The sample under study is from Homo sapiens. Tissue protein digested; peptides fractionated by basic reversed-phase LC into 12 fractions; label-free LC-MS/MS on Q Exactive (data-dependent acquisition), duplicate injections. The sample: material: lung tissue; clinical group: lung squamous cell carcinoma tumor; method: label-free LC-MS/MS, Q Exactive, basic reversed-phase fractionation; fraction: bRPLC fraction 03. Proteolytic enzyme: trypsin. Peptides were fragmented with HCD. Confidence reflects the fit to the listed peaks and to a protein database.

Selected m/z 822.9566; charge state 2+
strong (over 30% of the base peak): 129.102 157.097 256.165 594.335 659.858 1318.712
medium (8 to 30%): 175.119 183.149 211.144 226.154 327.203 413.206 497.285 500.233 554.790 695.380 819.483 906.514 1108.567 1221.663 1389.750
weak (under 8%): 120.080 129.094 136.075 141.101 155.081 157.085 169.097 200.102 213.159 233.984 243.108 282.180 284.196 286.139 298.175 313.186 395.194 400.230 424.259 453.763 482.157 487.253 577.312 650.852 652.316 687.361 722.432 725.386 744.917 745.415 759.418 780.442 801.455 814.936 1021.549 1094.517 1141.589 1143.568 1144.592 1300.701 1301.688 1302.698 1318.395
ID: [Carbamyl]-IVAPISDSPKPPPQR, probability 99%
Matched intensity: 90%; Source protein: 6-phosphogluconolactonase (PGLS, O95336); Location: 171-185; Taxon: Homo sapiens; Precursor neutral mass: 1643.899 Da
Fragment matches: 175.119 (y1), 400.230 (y3), 497.285 (y4), 594.335 (y5), 722.432 (y6), 819.483 (y7), 906.514 (y8), 453.763 (y8(2+)), 1021.549 (y9), 1108.567 (y10), 554.790 (y10(2+)), 1221.663 (y11), 1318.712 (y12), 659.858 (y12(2+)), 1389.750 (y13), 695.380 (y13(2+)), 744.917 (y14(2+)), 157.097 (b1), 256.165 (b2), 327.203 (b3), 424.259 (b4), 577.312 (y5-17), 1300.701 (y12-18), 1301.688 (y12-17), 650.852 (y12-18(2+)), 129.102 (a1), 141.101 (int(AP-28)), 169.097 (int(AP)), 183.149 (int(PI-28)), 211.144 (int(PI)), 226.154 (int(PK)), 282.180 (int(API)), 298.175 (int(PIS)), 313.186 (int(SPK)), 413.206 (int(PISD)), 500.233 (int(PISDS)), 745.415 (y14(2+)+i), 1302.698 (y12-17+i)